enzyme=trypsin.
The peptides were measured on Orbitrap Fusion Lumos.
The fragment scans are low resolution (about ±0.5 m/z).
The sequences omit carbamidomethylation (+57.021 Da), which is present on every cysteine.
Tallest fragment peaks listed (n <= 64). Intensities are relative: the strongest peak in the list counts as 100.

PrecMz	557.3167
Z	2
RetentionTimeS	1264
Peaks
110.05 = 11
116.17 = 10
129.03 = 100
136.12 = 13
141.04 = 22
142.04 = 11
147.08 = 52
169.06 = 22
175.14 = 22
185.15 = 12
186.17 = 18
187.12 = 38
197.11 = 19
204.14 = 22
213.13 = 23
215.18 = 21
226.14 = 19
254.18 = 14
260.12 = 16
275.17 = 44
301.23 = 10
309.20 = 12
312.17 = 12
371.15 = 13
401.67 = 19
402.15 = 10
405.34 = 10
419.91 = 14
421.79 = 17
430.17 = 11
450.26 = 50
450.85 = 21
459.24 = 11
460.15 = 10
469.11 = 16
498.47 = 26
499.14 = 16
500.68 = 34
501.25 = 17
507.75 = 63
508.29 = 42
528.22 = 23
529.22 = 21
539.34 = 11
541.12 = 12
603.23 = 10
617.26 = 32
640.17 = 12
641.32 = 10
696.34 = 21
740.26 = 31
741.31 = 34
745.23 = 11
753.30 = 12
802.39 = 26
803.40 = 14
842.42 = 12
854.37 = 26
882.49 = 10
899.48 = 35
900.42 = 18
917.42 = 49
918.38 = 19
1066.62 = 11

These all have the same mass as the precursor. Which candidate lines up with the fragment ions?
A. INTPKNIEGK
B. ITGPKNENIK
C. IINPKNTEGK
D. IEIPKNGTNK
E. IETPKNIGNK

Best fit: B
Matched b and y ions per candidate: 3 for A, 14 for B, 3 for C, 2 for D and 2 for E.

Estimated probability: 99%
Fragment annotation:
m/z 129.03: y1-H2O
m/z 147.08: y1
m/z 450.26: y8^2+
m/z 187.12: a2
m/z 899.48: y8
m/z 500.68: y9^2+
m/z 617.26: y5
m/z 740.26: b7
m/z 854.37: b8
m/z 215.18: b2
m/z 197.11: b2-H2O
m/z 900.42: y8 M+1
m/z 421.79: y7^2+
m/z 260.12: y2
m/z 254.18: b3-H2O
m/z 309.20: y5^2+
m/z 842.42: y7